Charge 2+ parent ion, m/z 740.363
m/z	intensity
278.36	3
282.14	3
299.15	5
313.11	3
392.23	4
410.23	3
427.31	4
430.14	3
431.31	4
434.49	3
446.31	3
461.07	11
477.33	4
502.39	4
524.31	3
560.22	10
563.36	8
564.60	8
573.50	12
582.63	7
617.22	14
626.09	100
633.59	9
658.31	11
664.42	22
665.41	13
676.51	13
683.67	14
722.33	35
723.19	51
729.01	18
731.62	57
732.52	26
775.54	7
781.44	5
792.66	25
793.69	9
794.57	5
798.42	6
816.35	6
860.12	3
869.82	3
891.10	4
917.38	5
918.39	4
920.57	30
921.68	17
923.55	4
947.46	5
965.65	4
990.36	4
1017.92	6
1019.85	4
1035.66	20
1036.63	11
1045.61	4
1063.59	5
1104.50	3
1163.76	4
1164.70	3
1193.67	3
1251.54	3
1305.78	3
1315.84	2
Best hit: NDSQDKQTQFLR - 0.99
Modifications: none; Molecular formula: C61H98N20O23; Calculated mass: 1478.7114 Da; Protein match: Integrator complex subunit 10 (INTS10, Q9NVR2); Order not shown by the fragments: F10-L11
Ions assigned: 626.09 is y10^2; 731.62 is precursor-H2O^2; 920.57 is y7; 792.66 is y6; 664.42 is y5; 1035.66 is y8; 921.68 is y7 iso1; 683.67 is y11^2; 573.50 is y9-H2O^2; 461.07 is y7^2; 1036.63 is y8 iso1; 560.22 is b5; 793.69 is y6 iso1; 563.36 is y4; 775.54 is y6-NH3; 816.35 is b7; 798.42 is b7-H2O; 917.38 is b8; 299.15 is b3-H2O; 1163.76 is y9; 918.39 is b8 iso1; 1045.61 is b9; 427.31 is b4-H2O; 1164.70 is y9 iso1; 1305.78 is b11

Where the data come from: Sample origin: Homo sapiens. The enzyme used for digestion was trypsin. Fragment masses are of low resolution, good to about 0.5 m/z.